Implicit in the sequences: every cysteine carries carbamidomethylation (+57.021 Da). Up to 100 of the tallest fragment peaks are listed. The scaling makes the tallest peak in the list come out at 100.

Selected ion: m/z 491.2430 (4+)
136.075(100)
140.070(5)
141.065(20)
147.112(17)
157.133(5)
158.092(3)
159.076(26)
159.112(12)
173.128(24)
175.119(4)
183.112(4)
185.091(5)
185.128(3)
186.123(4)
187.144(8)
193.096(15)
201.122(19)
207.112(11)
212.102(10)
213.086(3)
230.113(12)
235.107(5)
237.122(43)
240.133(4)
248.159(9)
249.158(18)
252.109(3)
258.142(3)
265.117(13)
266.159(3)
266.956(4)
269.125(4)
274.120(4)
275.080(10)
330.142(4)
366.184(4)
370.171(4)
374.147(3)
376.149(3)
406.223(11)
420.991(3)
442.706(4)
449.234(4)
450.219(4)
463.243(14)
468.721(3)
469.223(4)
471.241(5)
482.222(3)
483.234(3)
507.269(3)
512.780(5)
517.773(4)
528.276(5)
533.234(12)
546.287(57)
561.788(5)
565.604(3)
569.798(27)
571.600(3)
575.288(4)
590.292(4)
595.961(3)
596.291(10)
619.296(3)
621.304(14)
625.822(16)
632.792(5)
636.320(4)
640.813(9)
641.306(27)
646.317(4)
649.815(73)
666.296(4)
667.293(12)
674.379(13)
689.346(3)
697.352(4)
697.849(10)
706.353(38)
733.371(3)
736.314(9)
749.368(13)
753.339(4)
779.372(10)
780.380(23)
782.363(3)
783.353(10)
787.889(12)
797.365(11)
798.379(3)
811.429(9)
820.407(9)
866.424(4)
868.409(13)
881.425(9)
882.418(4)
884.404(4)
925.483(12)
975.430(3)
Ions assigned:
imm(Y) 136.075
b2-H2O 141.065
y1 147.112
b2 159.076
internal PS 185.091
internal TQ-H2O 212.102
internal TQ 230.113
internal TY-CO 237.122
y2 248.159
internal NH 252.109
internal TY 265.117
internal HK 266.159
b3-H2O 269.125
internal IC 274.120
internal CN 275.080
b4-H2O 370.171
internal CNV 374.147
y7++ 406.223
y4 449.234
y8++ 463.243
y12+++ 471.241
y9++ 512.780
y5-H2O 528.276
b5-H2O 533.234
y5 546.287
y10++ 569.798
y11-H2O++ 640.813
y11-NH3++ 641.306
b6-H2O 646.317
y11++ 649.815
y6 674.379
y12-H2O++ 697.352
y12-NH3++ 697.849
y12++ 706.353
y13-NH3++ 779.372
y13++ 787.889
y8 925.483
Assignment: GTQTYICNVNHKPSNTK (99%)
Formula: C82H132N26O28S
Precursor error: +0.2 ppm
Explained intensity: 60%
Backbone bonds with an ion: 13 of 16
Precursor neutral mass: 1960.943 Da
Order not shown by the fragments: G1-T2, Q3-T4, S14-N15

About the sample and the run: Sample source (organism): Homo sapiens. Sample conditions: material: serum antibodies; clinical group: pemphigus; extract: desmoglein affinity column unbound fraction; method: LC-MS/MS, Q Exactive Plus. MS2 fragmentation method: HCD.